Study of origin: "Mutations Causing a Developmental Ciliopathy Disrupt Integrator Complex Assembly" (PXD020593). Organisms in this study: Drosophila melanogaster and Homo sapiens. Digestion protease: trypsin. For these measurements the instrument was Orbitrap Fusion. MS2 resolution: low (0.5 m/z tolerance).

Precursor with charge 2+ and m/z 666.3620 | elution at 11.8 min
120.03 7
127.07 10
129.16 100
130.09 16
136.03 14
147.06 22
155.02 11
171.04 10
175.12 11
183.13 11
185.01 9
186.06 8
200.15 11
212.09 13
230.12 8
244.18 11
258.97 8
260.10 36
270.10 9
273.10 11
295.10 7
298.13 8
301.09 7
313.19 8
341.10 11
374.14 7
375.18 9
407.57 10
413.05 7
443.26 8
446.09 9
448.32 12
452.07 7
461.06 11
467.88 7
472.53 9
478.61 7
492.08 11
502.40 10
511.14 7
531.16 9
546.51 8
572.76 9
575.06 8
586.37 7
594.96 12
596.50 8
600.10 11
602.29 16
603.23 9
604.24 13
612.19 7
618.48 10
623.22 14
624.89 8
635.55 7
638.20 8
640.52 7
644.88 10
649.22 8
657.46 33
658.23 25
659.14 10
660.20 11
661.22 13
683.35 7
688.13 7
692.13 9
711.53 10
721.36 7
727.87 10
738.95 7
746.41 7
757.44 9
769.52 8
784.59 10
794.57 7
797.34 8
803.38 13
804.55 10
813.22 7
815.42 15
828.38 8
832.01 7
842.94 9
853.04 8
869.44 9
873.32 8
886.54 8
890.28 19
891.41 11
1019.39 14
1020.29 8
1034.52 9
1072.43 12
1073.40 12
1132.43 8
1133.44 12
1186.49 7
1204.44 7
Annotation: y1 +K at 147.06 | y2 +L at 260.10 | y3 +D at 375.18 | y4 +A at 446.09 | y6 +SA at 604.24 | y8 +AQ at 803.38 | y9 +S at 890.28 | y10 +E at 1019.39 | y11 +I at 1132.43 | y12^2 +A at 602.29 | b2 +KA at 200.15 | b3 +I at 313.19 | b6 +ESA at 600.10 | b8 +QS at 815.42 | b11 +AAD at 1072.43 | y1-18 at 129.16 | y6-18 at 586.37 | y9-17 at 873.32 | y12-17 at 1186.49 | b2-17 at 183.13 | b3-18 at 295.10 | b5-18 at 511.14 | b8-18 at 797.34 | b9-17 at 869.44 | parent-18^2 at 657.46 | y9 13C at 891.41 | y10 13C at 1020.29
Assignment: KAIESAQSAADLK, almost certain, 99%
Precursor error: +0.2 ppm; Explained intensity: 39%; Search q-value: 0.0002; Source protein: E3 ubiquitin-protein ligase Bre1 (Bre1, Q9VRP9); Location: 904-916; Species: Drosophila melanogaster; Observed mass: 1330.709 Da; Order taken from the database: none